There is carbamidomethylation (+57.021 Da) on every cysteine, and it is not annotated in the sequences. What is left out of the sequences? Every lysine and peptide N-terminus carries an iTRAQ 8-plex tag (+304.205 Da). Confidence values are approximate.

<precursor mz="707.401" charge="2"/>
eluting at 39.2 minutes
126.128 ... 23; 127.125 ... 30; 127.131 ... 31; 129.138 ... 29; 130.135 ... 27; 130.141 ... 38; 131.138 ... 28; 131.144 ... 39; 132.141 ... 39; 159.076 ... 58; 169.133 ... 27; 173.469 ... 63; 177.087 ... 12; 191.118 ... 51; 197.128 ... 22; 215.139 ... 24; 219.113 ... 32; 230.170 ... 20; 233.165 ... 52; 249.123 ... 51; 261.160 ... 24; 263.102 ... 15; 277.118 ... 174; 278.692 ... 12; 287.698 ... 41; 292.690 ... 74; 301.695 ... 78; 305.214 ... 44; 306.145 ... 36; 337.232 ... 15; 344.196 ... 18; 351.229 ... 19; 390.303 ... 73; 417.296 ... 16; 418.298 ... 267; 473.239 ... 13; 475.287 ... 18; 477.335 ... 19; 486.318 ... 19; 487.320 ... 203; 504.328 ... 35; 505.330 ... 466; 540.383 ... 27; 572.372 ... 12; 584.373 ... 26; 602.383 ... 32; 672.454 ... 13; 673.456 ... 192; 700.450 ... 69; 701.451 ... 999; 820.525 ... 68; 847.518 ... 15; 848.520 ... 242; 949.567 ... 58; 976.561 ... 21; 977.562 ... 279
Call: LSPVFELFAS
Assignment confidence: confident
Alternative assignments: -
Mods: only the fixed ones
Molecular formula: C61[13C]7H104N13[15N]O18
Share of listed intensity explained: 80%
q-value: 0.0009
Organism: Saccharomyces cerevisiae
Observed mass: 1412.787 Da
Peptide ends: one end was not made by the enzyme
Residues the ladder does not order: L7-F8, A9-S10
Explained peaks: y(2)-H2O+ (159.076), internal PV-CO (169.133), y(2)+ (177.087), internal FA-CO (191.118), internal PV (197.128), internal FA (219.113), internal LF-CO (233.165), internal FE-CO (249.123), internal LF (261.160), internal FE (277.118), intact tag (305.214), y(3)-H2O+ (306.145), internal PVF (344.196), a(1)+ (390.303), b(1)+ (418.298), internal PVFE (473.239), a(2)+ (477.335), b(2)-H2O+ (487.320), b(2)+ (505.330), b(3)-H2O+ (584.373), b(3)+ (602.383), a(4)+ (673.456), b(4)+ (701.451), a(5)+ (820.525), b(5)+ (848.520), a(6)+ (949.567), b(6)+ (977.562)

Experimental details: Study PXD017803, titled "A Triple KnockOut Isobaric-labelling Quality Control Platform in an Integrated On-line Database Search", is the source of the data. Sample species: Saccharomyces cerevisiae. The peptides result from digestion with trypsin. The technique used to fragment the peptides was HCD.